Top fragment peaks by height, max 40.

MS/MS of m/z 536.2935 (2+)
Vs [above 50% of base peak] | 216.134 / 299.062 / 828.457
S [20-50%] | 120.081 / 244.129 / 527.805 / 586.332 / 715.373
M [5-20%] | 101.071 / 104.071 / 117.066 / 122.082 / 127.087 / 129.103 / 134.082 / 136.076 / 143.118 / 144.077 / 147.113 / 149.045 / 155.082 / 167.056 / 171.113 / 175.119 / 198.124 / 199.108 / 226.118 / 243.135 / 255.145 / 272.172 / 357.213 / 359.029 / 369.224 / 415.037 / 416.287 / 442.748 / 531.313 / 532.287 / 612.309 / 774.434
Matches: {"(cam)-SVLEGSGLPR": "65%"}
Observed mass: 1070.572 Da
Identified fragments: 175.119 = y1; 272.172 = y2; 586.332 = y6; 715.373 = y7; 828.457 = y8; 244.129 = b2; 357.213 = b3; 255.145 = y2-NH3; 226.118 = b2-H2O; 117.066 = a1; 216.134 = a2; 143.118 = int. GL-CO; 171.113 = int. GL; 243.135 = int. LE

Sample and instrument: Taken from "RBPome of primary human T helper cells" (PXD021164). Taxon: Homo sapiens. Sample conditions: material: induced regulatory CD4+ T cells; treatment: UV crosslinking; extract: oligo-dT RNA interactome capture eluate, RNase treated. Enzyme: trypsin. Fragmentation: HCD; instrument: Q Exactive HF.